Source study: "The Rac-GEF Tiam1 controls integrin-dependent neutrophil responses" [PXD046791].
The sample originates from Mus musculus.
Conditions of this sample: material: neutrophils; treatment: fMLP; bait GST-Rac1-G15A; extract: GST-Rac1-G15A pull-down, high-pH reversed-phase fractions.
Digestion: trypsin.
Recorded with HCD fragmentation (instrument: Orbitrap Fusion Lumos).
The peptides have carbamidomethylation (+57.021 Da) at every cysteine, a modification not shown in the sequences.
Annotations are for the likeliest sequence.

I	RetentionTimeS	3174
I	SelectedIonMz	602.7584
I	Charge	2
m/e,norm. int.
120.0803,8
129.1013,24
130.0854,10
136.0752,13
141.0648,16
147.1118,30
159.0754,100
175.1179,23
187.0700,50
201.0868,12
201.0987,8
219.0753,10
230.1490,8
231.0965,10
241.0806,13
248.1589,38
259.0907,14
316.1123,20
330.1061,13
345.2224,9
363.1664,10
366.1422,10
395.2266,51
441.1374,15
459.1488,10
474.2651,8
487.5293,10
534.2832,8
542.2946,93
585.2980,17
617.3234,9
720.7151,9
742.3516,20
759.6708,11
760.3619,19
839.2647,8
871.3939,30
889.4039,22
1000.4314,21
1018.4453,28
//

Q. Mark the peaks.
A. 159.08 a2, 542.29 y4, 395.23 y3, 187.07 b2, 248.16 y2, 871.39 y6-H2O, 147.11 y1, 1018.45 y7, 129.10 y1-H2O, 889.40 y6, 1000.43 y7-H2O, 742.35 y5-H2O, 316.11 b3, 760.36 y5, 259.09 EE internal, 241.08 EE-H2O internal, 201.09 AE internal, 231.10 EE-CO internal, 366.14 W[Dioxidation]F internal, 130.09 y1-NH3, 230.15 y2-H2O, 120.08 F immonium

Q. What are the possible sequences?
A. DAEEW[Dioxidation]FFTK
Estimated confidence: fairly high

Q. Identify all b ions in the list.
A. b2 and b3.